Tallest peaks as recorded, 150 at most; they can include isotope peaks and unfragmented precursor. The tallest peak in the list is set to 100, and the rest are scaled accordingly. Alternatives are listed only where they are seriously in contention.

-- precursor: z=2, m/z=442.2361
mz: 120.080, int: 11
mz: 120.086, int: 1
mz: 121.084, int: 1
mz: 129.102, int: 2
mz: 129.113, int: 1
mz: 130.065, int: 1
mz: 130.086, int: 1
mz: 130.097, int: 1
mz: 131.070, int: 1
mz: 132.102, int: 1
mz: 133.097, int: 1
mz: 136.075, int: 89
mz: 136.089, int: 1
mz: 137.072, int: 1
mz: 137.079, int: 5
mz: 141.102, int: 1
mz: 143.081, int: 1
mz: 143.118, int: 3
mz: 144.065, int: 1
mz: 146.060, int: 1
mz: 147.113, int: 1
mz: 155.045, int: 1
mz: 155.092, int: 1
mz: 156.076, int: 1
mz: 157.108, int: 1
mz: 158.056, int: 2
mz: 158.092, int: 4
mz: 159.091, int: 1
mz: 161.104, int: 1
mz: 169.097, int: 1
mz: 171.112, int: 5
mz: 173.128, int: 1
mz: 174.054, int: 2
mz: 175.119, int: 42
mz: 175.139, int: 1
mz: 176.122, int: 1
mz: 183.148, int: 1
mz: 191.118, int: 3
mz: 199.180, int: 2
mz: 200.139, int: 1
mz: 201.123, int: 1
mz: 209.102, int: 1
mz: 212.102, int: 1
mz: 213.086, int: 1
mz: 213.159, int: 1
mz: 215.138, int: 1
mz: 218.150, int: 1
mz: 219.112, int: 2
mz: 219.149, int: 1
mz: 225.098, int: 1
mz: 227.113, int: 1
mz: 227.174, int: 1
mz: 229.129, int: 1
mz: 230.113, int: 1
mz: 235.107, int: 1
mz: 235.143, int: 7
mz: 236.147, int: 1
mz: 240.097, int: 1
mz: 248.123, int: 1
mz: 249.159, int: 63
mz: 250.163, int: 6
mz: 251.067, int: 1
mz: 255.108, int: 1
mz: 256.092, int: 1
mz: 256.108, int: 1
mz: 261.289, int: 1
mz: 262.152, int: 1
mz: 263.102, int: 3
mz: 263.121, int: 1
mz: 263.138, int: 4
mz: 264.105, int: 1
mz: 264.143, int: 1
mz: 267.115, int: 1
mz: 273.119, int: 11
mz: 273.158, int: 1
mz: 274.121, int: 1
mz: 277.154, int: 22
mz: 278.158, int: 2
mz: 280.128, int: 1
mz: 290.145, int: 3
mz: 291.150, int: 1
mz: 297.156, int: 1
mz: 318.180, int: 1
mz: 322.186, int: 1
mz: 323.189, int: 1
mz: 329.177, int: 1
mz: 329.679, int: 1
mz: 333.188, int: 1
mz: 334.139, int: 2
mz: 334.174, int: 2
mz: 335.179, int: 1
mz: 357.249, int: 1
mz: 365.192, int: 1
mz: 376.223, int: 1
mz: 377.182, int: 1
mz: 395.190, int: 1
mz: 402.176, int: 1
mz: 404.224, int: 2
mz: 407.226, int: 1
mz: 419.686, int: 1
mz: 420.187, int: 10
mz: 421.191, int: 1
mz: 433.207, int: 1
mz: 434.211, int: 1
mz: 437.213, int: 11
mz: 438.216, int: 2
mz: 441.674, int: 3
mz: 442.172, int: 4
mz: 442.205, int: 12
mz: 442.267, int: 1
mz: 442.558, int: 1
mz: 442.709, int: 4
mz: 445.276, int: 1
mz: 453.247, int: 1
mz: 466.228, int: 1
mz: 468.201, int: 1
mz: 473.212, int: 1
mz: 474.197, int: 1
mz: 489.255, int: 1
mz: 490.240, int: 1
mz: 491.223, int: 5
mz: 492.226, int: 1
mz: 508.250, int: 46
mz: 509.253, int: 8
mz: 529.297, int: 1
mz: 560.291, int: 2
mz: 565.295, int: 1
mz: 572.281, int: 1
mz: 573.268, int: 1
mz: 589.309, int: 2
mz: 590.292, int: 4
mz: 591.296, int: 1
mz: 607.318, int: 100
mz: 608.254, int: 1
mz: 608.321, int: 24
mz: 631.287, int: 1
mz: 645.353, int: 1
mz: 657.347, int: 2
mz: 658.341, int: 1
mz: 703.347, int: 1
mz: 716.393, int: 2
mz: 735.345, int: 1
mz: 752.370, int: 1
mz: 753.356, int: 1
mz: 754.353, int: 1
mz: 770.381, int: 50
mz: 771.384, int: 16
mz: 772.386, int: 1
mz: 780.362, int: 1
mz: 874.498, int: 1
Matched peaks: 175.119 y1 +R, 290.145 y2 +D, 437.213 y3 +F, 508.250 y4 +A, 607.318 y5 +V, 770.381 y6 +Y, 277.154 b2 +IY, 376.223 b3 +V, 157.108 y1-H2O, 158.092 y1-NH3, 273.119 y2-NH3, 420.187 y3-NH3, 490.240 y4-H2O, 491.223 y4-NH3, 589.309 y5-H2O, 590.292 y5-NH3, 752.370 y6-H2O, 753.356 y6-NH3, 377.182 y6-NH3^2+, 249.159 a2, 143.118 internal VA-CO, 171.112 internal VA, 191.118 internal AF-CO, 219.112 internal AF, 235.107 internal FD-CO, 235.143 internal YV-CO, 263.102 internal FD, 263.138 internal YV, 318.180 internal VAF, 334.139 internal AFD, 334.174 internal YVA, 433.207 internal VAFD, 120.080 imm. F, 129.113 imm. R, 136.075 imm. Y, 121.084 imm. F isotope, 137.079 imm. Y isotope, 176.122 y1 isotope, 236.147 internal YV-CO isotope, 250.163 a2 isotope, 264.105 internal FD isotope, 264.143 internal YV isotope, 274.121 y2-NH3 isotope, 278.158 b2 isotope, 291.150 y2 isotope, 335.179 internal YVA isotope, 421.191 y3-NH3 isotope, 434.211 internal VAFD isotope, 438.216 y3 isotope, 492.226 y4-NH3 isotope, 509.253 y4 isotope, 591.296 y5-NH3 isotope, 608.321 y5 isotope, 754.353 y6-NH3 isotope, 771.384 y6 isotope, 772.386 y6 2nd isotope
Assignment: IYVAFDR
Certainty: 99%
Modifications: none
Formula: C42H62N10O11
Monoisotopic mass: 882.4600 Da
Mass error: -2.6 ppm
Explained intensity: 87%
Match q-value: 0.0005
Neutral mass: 882.458 Da
Order not fixed by the main ion series: none

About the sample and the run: Taxonomy: Marchantia polymorpha. Enzymatic digestion was performed using trypsin. Note that the data were acquired on Orbitrap Exploris 480 with HCD fragmentation.